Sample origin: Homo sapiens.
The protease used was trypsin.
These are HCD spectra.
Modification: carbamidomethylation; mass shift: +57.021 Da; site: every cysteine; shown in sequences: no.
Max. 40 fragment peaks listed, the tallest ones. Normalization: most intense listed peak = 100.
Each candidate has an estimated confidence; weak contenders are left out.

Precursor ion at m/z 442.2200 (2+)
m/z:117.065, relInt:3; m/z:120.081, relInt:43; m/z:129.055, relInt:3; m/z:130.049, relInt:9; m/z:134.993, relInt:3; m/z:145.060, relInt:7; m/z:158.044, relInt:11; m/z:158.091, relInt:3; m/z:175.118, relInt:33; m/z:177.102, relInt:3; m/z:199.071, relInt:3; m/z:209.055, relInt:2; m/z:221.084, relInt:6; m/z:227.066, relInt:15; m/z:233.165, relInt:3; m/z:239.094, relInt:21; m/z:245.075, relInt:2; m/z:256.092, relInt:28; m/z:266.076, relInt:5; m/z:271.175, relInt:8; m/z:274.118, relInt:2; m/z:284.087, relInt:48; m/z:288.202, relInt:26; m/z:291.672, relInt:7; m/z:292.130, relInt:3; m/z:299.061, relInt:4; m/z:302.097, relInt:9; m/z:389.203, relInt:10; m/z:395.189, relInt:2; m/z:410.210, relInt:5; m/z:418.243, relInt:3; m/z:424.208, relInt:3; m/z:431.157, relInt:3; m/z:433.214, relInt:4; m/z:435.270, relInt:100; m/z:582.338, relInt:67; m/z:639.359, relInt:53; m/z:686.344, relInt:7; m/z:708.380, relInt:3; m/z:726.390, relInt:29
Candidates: {"(ac)-DSGFFLR": "near certain"}
Calculated mass: 882.4236 Da; Precursor mass error: +2.1 ppm; Backbone bonds with an ion: 6 of 6; Precursor neutral mass: 882.425 Da
Interpreted peaks:
175.118 y1
288.202 y2
435.270 y3
582.338 y4
291.672 y4^2
639.359 y5
726.390 y6
158.044 b1
245.075 b2
302.097 b3
158.091 y1-NH3
271.175 y2-NH3
418.243 y3-NH3
708.380 y6-H2O
227.066 b2-H2O
284.087 b3-H2O
431.157 b4-H2O
130.049 a1
433.214 p-H2O^2
117.065 int SG-CO
145.060 int SG
274.118 int SGF-H2O
292.130 int SGF
120.081 imm(F)